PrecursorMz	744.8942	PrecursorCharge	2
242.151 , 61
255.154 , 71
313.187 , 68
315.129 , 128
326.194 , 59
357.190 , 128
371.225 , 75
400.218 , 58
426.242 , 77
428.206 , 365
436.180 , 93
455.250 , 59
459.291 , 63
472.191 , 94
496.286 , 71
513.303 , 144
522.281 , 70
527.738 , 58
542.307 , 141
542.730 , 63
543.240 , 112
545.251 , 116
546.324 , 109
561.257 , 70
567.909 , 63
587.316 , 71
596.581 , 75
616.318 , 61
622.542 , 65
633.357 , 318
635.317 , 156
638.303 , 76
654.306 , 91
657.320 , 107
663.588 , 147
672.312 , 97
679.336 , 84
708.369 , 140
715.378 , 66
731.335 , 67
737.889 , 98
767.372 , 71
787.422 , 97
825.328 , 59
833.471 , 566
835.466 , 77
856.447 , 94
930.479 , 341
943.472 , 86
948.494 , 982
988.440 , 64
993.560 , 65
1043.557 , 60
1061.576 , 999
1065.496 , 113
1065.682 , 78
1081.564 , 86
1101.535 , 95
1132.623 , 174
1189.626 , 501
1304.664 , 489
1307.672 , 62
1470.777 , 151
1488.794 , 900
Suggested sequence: ALDGALDSISSALQK (99%)
Chemical formula: C63H109N17O24; Mass error: -6.2 ppm; Explained intensity: 64%; Bond coverage: 10 of 14; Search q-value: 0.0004; Neutral mass: 1487.774 Da
Peak annotations:
- 242.151: internal LQ
- 313.187: internal ALQ
- 371.225: y_3-NH3
- 400.218: a_5
- 428.206: b_5
- 459.291: y_4
- 522.281: y_10-H2O++
- 546.324: y_5
- 616.318: y_6-NH3
- 633.357: y_6
- 638.303: b_7-H2O
- 833.471: y_8
- 856.447: b_9
- 930.479: y_9-H2O
- 943.472: b_10
- 948.494: y_9
- 1043.557: y_10-H2O
- 1061.576: y_10
- 1101.535: b_12
- 1132.623: y_11
- 1189.626: y_12
- 1304.664: y_13
- 1488.794: precursor

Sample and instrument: Proteolysis: trypsin. Instrument used: timsTOF Pro.